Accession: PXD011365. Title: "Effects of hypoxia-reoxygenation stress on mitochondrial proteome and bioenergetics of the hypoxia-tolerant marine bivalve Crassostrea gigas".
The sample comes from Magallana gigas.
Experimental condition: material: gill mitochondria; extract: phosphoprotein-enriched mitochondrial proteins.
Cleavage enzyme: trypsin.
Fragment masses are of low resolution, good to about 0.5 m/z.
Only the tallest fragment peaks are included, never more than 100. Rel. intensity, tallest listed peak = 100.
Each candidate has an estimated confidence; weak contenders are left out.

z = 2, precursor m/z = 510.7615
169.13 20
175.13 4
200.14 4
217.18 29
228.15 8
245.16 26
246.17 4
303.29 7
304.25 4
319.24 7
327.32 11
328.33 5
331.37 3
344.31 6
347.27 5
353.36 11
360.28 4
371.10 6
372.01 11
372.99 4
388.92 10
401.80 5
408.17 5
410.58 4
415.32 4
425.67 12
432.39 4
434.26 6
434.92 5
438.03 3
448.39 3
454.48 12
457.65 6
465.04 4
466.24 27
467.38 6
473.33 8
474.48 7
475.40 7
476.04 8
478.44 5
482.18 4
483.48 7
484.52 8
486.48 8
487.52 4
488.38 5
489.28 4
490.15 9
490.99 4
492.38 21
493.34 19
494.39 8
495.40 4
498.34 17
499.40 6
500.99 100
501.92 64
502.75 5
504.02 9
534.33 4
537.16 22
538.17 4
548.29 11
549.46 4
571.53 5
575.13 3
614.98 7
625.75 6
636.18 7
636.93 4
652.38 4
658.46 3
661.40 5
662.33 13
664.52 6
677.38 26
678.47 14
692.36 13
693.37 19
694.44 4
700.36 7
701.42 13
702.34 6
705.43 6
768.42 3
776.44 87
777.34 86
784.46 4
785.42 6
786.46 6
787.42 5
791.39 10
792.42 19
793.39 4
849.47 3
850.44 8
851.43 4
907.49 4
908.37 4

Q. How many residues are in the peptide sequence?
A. A total of 9 residues.

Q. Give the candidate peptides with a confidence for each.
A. IMVENSTAR (almost certain, 99%)

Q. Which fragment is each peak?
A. 776.44: y7 | 217.18: a2 | 245.16: b2 | 677.38: y6 | 678.47: y6 13C | 454.48: y8++ | 548.29: y5 | 388.92: y7++ | 473.33: b4 | 344.31: b3 | 434.26: y4 | 347.27: y3 | 549.46: y5 13C | 175.13: y1 | 907.49: y8

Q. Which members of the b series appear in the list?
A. b2, b3 and b4.